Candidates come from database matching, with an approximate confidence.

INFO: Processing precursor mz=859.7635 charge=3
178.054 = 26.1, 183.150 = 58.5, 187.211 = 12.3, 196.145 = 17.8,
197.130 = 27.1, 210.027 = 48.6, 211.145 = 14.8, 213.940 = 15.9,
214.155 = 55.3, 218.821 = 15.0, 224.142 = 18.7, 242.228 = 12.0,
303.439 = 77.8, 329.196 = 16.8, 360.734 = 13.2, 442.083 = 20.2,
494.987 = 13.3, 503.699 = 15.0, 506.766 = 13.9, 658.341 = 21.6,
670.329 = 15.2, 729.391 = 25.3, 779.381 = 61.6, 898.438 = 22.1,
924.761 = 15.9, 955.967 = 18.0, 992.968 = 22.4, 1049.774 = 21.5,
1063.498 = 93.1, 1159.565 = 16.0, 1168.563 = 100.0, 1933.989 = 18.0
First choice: QLPISQDSLDSSSSSSTKASELPGR (90%)
PTMs: none | Elemental formula: C105H177N31O44 | Monoisotopic mass: 2576.2566 Da | Precursor error: +4.7 ppm | Intensity explained: 55% | Bond coverage: 7 of 24 | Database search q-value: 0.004 | Source protein: [histone H3]-lysine(36) N-trimethyltransferase (Dvir\GJ13235, B4LGJ8) | Protein positions: 829-853 | Organism: Drosophila virilis | Stretches of unproven order: Q1-L2, P3-I4, S5-Q6, S8-K18, S20-L22, P23-R25
Fragment ions: {"329.196": "y3", "658.341": "y6", "729.391": "y7", "898.438": "y18^2", "955.967": "y19^2", "1063.498": "y21^2", "1168.563": "y23^2", "779.381": "y23^3", "1159.565": "y23-H2O^2", "224.142": "b2-H2O", "214.155": "a2", "183.150": "LP-CO internal", "211.145": "LP internal"}

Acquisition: Sample source (organism): Drosophila virilis. Conditions of this sample: treatment: FLAG pull-down of MSL2vir-FLAG; extract: anti-FLAG affinity purification, on-bead tryptic digest. Proteins were digested with trypsin. Instrument used: Q Exactive HF. Fragmentation used: HCD.